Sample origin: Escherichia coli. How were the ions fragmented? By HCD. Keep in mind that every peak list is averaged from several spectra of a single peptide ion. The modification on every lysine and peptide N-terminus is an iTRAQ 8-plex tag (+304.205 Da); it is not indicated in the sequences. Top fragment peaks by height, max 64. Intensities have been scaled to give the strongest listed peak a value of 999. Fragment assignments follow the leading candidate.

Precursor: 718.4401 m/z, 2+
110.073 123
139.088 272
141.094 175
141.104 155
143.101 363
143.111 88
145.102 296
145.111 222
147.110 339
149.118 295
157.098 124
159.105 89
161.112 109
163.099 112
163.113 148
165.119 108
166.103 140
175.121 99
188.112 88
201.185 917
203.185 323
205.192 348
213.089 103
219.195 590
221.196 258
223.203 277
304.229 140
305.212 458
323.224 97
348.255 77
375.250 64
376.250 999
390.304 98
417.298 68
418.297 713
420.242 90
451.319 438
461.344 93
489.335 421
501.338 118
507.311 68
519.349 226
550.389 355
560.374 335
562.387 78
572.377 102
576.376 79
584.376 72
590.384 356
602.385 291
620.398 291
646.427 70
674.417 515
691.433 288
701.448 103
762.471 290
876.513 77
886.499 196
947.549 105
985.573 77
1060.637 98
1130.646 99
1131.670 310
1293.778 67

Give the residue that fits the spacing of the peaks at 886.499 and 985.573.
Gap: 99.074 | Match: valine (V) | Residue mass: 99.068

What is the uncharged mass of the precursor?
First m/z − 1.00728, then × 2: 1434.866 Da.

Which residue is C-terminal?
The residue is lysine (K).

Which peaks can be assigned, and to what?
376.250: b1; 674.417: b4; 305.212: intact tag; 451.319: y1; 489.335: b2; 550.389: y2; 560.374: b3; 762.471: y4; 886.499: b6; 947.549: y6; 1060.637: y7; 461.344: a2; 348.255: a1; 876.513: y5; 985.573: b7; 646.427: a4

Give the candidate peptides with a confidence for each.
1. ALANPDVK [confident, 99%]

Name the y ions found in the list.
y1, y2, y4, y5, y6 and y7.

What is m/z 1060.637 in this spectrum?
m/z 1060.637, ion y7, the last 7 residues (LANPDVK), charge 1+.

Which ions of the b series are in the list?
b1, b2, b3, b4, b6 and b7.